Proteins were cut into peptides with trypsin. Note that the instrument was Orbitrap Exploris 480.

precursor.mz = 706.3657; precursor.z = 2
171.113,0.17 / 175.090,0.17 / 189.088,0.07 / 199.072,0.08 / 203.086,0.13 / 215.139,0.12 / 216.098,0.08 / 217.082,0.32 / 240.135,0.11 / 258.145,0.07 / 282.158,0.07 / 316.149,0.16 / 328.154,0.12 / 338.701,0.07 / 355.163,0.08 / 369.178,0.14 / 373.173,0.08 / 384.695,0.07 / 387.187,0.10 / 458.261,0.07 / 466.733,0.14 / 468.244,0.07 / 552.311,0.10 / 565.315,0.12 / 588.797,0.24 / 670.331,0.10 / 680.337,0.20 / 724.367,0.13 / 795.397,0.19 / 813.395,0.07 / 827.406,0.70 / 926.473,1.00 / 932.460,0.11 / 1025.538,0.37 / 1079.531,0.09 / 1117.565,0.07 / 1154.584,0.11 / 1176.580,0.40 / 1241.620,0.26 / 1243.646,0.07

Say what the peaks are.
y5 565.315 | y6 680.337 | y7 827.406 | y8 926.473 | y9 1025.538 | y10 1154.584 | y11 1241.620 | b2 171.113 | b3 258.145 | b4 387.187 | b11 1117.565 | b3-H2O 240.135 | b4-H2O 369.178 | b5-H2O 468.244 | internal-SE-CO 189.088 | internal-SE-H2O 199.072 | internal-SE 217.082 | internal-SEV 316.149

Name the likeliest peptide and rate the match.
  GISEVVFDRGGYL - 99%

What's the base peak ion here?
The peak at m/z 926.473 comes from y8, that is, the last 8 residues (VFDRGGYL), charge 1+.